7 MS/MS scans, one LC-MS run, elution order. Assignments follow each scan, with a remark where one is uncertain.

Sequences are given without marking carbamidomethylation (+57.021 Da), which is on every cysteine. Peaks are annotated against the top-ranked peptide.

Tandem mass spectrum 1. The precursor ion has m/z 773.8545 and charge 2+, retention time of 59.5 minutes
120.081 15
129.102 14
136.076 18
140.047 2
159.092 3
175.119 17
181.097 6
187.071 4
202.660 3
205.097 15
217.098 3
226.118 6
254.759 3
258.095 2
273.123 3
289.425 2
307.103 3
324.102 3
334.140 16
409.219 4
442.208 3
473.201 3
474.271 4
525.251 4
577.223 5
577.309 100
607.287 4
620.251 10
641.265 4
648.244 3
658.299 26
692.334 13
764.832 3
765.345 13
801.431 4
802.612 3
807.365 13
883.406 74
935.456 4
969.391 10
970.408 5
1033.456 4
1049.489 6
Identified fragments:
175.12 y1
409.22 y3
577.31 y5
692.33 y6
807.37 y7
935.46 y8
1049.49 y9
525.25 y9²⁺
205.10 b2
334.14 b3
969.39 b8
764.83 prec-NH3²⁺
187.07 int. GE
473.20 int. NKDD
120.08 imm. F
136.08 imm. Y
Leading candidate: FGEYNKDDPASFR as its M+1 isotope
P(correct): 99%

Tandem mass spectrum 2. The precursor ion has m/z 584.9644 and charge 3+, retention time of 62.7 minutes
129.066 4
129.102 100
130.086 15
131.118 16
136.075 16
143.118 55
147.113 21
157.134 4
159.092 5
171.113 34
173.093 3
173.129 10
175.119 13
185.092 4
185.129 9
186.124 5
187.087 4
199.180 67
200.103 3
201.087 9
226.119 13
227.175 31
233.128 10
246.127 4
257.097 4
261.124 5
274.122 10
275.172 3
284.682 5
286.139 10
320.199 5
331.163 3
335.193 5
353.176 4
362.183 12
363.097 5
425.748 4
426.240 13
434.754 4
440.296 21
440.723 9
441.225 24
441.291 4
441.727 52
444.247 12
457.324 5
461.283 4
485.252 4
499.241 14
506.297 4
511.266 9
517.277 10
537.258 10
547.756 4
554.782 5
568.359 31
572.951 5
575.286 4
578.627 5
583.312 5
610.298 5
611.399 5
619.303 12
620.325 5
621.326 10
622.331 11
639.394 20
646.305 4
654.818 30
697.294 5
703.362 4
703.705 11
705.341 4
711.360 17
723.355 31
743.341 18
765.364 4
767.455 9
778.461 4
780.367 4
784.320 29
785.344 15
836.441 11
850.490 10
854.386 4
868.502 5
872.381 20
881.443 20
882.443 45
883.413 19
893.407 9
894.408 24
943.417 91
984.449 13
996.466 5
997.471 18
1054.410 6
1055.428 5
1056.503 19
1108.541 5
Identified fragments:
147.11 y1
275.17 y2
537.26 y4
697.29 y5
784.32 y6
883.41 y7
984.45 y8
440.30 b4
568.36 b5
284.68 b5²⁺
639.39 b6
320.20 b6²⁺
767.46 b7
868.50 b8
434.75 b8²⁺
129.10 y1-H2O
130.09 y1-NH3
547.76 y9-H2O²⁺
850.49 b8-H2O
425.75 b8-H2O²⁺
426.24 b8-NH3²⁺
611.40 a6
578.63 prec-NH3³⁺
Leading candidate: RLGIQAQTVSCDFQK as its M+2 isotope
P(correct): 90%

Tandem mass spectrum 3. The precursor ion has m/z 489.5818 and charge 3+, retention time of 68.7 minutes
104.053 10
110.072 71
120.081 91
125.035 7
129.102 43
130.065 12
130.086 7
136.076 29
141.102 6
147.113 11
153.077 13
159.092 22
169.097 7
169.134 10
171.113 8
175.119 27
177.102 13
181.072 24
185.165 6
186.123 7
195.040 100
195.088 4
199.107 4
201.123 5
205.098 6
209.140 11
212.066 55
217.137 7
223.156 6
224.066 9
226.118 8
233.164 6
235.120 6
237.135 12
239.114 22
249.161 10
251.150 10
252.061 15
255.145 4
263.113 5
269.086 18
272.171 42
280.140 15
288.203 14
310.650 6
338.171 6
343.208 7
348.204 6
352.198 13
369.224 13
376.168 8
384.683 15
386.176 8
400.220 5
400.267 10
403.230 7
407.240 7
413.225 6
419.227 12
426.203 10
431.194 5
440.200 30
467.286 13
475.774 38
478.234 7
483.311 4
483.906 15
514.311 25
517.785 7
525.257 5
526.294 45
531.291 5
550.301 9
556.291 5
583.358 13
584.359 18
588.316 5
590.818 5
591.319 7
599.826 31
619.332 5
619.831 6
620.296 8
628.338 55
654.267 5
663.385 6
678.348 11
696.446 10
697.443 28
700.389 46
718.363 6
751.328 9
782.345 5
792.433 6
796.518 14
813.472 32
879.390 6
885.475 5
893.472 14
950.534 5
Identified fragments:
175.12 y1
272.17 y2
400.27 y3
514.31 y4
700.39 y5
813.47 y6
407.24 y6²⁺
950.53 y7
475.77 y7²⁺
526.29 y8²⁺
599.83 y9²⁺
400.22 y9³⁺
628.34 y10²⁺
419.23 y10³⁺
212.07 b2
269.09 b3
654.27 b6
255.15 y2-NH3
517.79 y8-NH3²⁺
590.82 y9-H2O²⁺
591.32 y9-NH3²⁺
619.33 y10-H2O²⁺
619.83 y10-NH3²⁺
195.04 b2-NH3
252.06 b3-NH3
483.91 prec-NH3³⁺
177.10 int. GF-CO
205.10 int. GF
223.16 int. HL-CO
239.11 int. TH
251.15 int. HL
352.20 int. THL
110.07 imm. H
120.08 imm. F
159.09 imm. W
Leading candidate: N(-nh3)NGFTHLWNKPR
P(correct): 40%
Lower-ranked matches: NN(-nh3)GFTHLWNKPR (35%); anything else (25%)
The site of the modification is ambiguous.

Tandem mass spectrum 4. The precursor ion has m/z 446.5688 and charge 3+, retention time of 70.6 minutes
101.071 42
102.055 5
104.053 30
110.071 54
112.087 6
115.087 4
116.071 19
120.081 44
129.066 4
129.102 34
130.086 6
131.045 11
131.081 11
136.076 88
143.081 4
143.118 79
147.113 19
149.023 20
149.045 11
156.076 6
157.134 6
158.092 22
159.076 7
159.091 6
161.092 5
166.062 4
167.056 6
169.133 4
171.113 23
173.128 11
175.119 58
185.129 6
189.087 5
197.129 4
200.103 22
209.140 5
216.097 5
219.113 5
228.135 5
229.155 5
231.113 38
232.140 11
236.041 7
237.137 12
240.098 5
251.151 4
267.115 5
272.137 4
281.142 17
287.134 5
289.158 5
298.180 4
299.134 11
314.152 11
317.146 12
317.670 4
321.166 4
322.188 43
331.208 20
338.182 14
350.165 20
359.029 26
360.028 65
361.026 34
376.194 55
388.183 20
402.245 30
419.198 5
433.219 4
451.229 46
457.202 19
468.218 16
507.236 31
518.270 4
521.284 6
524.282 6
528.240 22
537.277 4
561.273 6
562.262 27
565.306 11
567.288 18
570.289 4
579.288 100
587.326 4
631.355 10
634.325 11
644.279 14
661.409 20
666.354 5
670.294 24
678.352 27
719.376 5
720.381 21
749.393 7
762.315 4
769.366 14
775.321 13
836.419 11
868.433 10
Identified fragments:
175.12 y1
322.19 y2
451.23 y3
579.29 y4
678.35 y5
749.39 y6
836.42 y7
189.09 b2
317.15 b3
388.18 b4
158.09 y1-NH3
433.22 y3-H2O
561.27 y4-H2O
562.26 y4-NH3
281.14 y4-H2O²⁺
299.13 b3-H2O
570.29 b6-H2O
161.09 a2
287.13 int. SQA
101.07 imm. Q
102.06 imm. E
112.09 imm. R-NH3
120.08 imm. F
Leading candidate: TSQAISAVQEFR as its M+1 isotope
P(correct): 99%

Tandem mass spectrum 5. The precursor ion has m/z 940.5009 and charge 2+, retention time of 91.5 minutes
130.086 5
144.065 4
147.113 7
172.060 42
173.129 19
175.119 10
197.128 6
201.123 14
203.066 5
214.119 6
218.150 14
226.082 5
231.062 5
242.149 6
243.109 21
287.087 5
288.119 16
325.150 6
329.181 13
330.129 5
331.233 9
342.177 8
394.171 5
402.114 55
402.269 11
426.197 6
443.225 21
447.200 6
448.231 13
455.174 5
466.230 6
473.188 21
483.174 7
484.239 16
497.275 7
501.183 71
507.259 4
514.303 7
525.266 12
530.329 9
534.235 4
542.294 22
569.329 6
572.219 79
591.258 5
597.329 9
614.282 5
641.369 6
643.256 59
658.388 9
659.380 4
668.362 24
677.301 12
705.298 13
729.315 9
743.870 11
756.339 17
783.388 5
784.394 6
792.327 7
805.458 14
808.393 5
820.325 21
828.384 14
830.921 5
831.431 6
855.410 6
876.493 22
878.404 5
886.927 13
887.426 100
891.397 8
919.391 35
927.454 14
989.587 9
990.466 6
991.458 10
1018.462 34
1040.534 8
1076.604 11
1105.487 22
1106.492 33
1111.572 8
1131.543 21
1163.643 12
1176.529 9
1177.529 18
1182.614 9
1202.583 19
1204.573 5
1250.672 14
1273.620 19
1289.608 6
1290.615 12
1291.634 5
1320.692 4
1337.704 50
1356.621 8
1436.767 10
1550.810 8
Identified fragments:
147.11 y1
218.15 y2
331.23 y3
402.27 y4
530.33 y5
658.39 y6
805.46 y7
876.49 y8
989.59 y9
1076.60 y10
1163.64 y11
1250.67 y12
1337.70 y13
1436.77 y14
1550.81 y15
201.12 b2
329.18 b3
443.23 b4
542.29 b5
130.09 y1-NH3
1320.69 y13-NH3
831.43 y16-NH3²⁺
426.20 b4-NH3
525.27 b5-NH3
1204.57 b12-NH3
173.13 a2
342.18 int. QNV
Leading candidate: SLQNVSSSSLAFQQALAK as its M+1 isotope
P(correct): 99%

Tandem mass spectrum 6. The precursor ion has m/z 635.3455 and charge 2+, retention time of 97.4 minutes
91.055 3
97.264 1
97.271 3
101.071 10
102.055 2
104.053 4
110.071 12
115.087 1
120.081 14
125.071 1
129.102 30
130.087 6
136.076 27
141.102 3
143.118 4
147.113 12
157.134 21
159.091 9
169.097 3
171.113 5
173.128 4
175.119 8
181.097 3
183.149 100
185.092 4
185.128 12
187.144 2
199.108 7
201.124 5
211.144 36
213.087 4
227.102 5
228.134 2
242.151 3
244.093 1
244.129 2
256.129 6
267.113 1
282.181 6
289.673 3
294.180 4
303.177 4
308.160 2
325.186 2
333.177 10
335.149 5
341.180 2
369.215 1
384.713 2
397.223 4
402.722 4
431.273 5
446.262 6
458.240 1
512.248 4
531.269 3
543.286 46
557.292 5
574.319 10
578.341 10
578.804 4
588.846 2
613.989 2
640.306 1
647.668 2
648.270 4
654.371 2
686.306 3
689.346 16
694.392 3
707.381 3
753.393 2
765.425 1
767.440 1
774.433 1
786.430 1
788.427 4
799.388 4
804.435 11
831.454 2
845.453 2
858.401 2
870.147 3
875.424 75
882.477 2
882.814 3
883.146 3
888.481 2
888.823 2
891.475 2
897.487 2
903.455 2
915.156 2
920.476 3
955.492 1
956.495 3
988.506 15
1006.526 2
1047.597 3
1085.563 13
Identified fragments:
147.11 y1
333.18 y3
446.26 y4
574.32 y5
689.35 y6
875.42 y7
988.51 y8
1085.56 y9
543.29 y9²⁺
578.80 y10²⁺
185.13 b2
282.18 b3
129.10 y1-H2O
130.09 y1-NH3
557.29 y5-NH3
858.40 y7-NH3
157.13 a2
397.22 int. PIW
512.25 int. PIWD
640.31 int. PIWDQ
753.39 int. PIWDQL
101.07 imm. Q
102.06 imm. E
159.09 imm. W
Leading candidate: LAPIWDQLGEK
P(correct): 99%

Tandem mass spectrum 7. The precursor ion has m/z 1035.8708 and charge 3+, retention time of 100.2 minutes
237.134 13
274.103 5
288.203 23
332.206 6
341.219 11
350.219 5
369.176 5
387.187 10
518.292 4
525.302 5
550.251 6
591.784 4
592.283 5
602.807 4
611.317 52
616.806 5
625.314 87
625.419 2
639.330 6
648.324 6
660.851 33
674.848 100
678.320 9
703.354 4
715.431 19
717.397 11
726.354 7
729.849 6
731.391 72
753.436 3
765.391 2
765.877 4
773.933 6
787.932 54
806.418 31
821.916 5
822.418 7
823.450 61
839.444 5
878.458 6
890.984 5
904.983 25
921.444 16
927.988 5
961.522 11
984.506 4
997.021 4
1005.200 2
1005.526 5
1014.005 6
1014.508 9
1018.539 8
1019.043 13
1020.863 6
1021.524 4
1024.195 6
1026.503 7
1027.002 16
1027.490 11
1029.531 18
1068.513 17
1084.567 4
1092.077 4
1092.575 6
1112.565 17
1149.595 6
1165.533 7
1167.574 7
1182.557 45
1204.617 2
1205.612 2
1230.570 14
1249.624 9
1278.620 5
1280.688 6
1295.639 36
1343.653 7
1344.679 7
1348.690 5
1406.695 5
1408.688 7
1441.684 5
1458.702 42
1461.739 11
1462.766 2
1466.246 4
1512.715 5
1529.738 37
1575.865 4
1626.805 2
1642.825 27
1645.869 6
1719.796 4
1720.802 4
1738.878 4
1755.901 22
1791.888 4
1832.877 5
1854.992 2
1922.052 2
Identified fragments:
288.20 y2
518.29 y4
678.32 y5
806.42 y6
921.44 y7
1068.51 y8
1182.56 y9
591.78 y9²⁺
1295.64 y10
648.32 y10²⁺
1458.70 y11
729.85 y11²⁺
1529.74 y12
1642.83 y13
821.92 y13²⁺
1755.90 y14
878.46 y14²⁺
1854.99 y15
927.99 y15²⁺
753.44 b8
984.51 b10
1112.57 b11
1249.62 b12
625.31 b12²⁺
1348.69 b13
674.85 b13²⁺
731.39 b14²⁺
787.93 b15²⁺
823.45 b16²⁺
904.98 b17²⁺
1922.05 b18
961.52 b18²⁺
1018.54 b19²⁺
1092.08 b20²⁺
1149.60 b21²⁺
1408.69 b25²⁺
1165.53 y9-NH3
1278.62 y10-NH3
1441.68 y11-NH3
1512.72 y12-NH3
1738.88 y14-NH3
1167.57 y19-NH3²⁺
616.81 b12-NH3²⁺
1084.57 a11
1029.53 prec-NH3³⁺
237.13 int. HV
350.22 int. HVI
592.28 y9²⁺ isotope
822.42 y13²⁺ isotope
1019.04 b19²⁺ isotope
1092.58 b20²⁺ isotope
Leading candidate: AIGNAGLRACQHVILAYLNFDKCTELR as its M+2 isotope
P(correct): 99%

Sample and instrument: The sample under study is from Nematostella vectensis. Proteolysis was carried out with trypsin. Note that the data were acquired on Q Exactive with HCD fragmentation.